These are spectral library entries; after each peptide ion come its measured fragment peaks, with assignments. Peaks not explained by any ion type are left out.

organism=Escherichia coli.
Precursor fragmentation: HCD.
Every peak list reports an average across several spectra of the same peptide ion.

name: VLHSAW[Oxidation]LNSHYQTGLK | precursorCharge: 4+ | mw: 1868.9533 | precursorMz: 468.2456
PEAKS
(129.10,80) (y_1-H2O)
(130.09,48) (y_1-NH3)
(136.08,100) (imm Y)
(143.12,18) (int GL-CO)
(147.11,67) (y_1)
(159.09,15) (imm W)
(159.11,5) (y_3++)
(171.11,10) (int GL)
(185.16,45) (a_2)
(201.12,19) (y_4-NH3++)
(213.16,18) (b_2)
(223.16,9) (int LH-CO)
(228.13,9) (int LN)
(251.15,40) (int LH)
(260.20,14) (y_2)
(301.13,9) (int HY)
(317.22,14) (y_3)
(320.17,6) (int LHS-H2O)
(338.18,11) (int LHS)
(350.22,28) (b_3)
(409.22,7) (int LHSA)
(418.27,20) (y_4)
(423.73,34) (y_7++)
(437.25,12) (b_4)
(490.28,26) (b_5-H2O)
(498.22,8) (int HSAW[Oxidation])
(508.29,22) (b_5)
(515.75,15) (y_9-NH3++)
(524.26,29) (y_9++)
(546.33,12) (y_5)
(553.27,10) (y_14+++)
(575.29,7) (b_15+++)
(580.81,20) (y_10++)
(672.84,7) (y_11-H2O++)
(709.40,51) (y_6)
(846.44,12) (y_7)
(933.47,9) (y_8)
Est. probability: 0.99